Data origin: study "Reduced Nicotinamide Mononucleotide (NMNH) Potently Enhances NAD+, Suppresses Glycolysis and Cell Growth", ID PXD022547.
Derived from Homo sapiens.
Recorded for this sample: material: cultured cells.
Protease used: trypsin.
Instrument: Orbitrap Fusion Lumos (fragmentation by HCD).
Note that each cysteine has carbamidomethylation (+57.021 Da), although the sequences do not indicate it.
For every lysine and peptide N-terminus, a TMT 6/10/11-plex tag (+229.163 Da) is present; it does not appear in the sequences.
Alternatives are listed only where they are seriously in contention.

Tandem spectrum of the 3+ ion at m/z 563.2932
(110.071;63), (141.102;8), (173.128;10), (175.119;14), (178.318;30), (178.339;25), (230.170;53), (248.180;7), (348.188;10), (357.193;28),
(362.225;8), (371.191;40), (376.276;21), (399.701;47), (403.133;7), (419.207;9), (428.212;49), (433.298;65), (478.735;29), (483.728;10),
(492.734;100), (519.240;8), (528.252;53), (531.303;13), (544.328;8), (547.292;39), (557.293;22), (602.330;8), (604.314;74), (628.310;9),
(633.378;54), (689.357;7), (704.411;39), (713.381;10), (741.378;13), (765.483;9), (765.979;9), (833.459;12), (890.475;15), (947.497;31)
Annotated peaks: y1+ +K (376.28); y2+ +G (433.30); y4+ +AE (633.38); y5+ +A (704.41); y6+ +E (833.46); y7+ +G (890.48); y8+ +G (947.50); b3+ +TTN[Deamidated] (547.29); b4+ +G (604.31); b5+ +H (741.38); b5++ (371.19); b6++ +G (399.70); b7++ +G (428.21); b8++ +E (492.73); b9++ +A (528.25); y3-H2O+ (544.33); b7-H2O++ (419.21); b8-H2O++ (483.73); a5+ (713.38); precursor-H2O+++ (557.29); immonium H (110.07); intact tag (230.17)
Top candidate: TTN[Deamidated]GHGGEAAEGK
Posterior probability: 95%
Modified residues: deamidation on N3 | Monoisotopic mass: 1686.8579 Da | Error: -0.1 ppm | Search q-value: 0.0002 | Protein's organism: Homo sapiens | Precursor neutral mass: 1686.858 Da | Stretches of unproven order: T1-N3, A10-E11